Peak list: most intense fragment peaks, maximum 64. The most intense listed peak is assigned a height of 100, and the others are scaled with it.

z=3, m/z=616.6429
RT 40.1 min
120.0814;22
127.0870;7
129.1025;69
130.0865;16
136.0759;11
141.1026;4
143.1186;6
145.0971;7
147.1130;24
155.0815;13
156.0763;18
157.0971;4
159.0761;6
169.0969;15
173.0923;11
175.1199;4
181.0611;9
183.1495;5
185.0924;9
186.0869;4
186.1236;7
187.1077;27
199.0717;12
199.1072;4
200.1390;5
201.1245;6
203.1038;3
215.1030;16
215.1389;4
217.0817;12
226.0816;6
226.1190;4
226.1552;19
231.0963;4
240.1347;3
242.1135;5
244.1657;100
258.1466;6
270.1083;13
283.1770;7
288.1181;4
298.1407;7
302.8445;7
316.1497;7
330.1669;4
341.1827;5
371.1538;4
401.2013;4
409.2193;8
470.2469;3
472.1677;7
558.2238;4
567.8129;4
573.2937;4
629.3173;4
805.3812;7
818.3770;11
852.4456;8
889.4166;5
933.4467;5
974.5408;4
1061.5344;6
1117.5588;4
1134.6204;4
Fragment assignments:
147.11,y1
244.17,y2
805.38,y7
933.45,y8
1061.53,y9
215.10,b2
316.15,b3
129.10,y1-H2O
130.09,y1-NH3
226.16,y2-H2O
341.18,y3-H2O
298.14,b3-H2O
187.11,a2
270.11,int. DTA-H2O
288.12,int. DTA
330.17,int. TDL
401.20,int. ATDL
120.08,F immonium
Best candidate: VDTATDLAKQGQNFDPK, probability 90%
Formula: C79H126N22O29 | Calculated monoisotopic mass: 1846.9061 Da | Mass error: +0.4 ppm | Explained intensity: 54% | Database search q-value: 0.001 | Neutral mass: 1846.907 Da | Termini: one end was not made by the enzyme | Order not fixed by the main ion series: V1-D2, A4-A8, G11-D15

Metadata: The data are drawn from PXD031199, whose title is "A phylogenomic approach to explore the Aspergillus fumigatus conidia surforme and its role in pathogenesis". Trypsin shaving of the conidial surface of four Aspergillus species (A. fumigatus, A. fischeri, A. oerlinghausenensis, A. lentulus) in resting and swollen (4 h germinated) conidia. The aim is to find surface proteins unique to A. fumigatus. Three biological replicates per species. Conditions of this sample: material: conidial surface peptides (trypsin shaving); medium: potato dextrose agar. Digestion of the proteins employed trypsin. Data were collected on Q Exactive HF.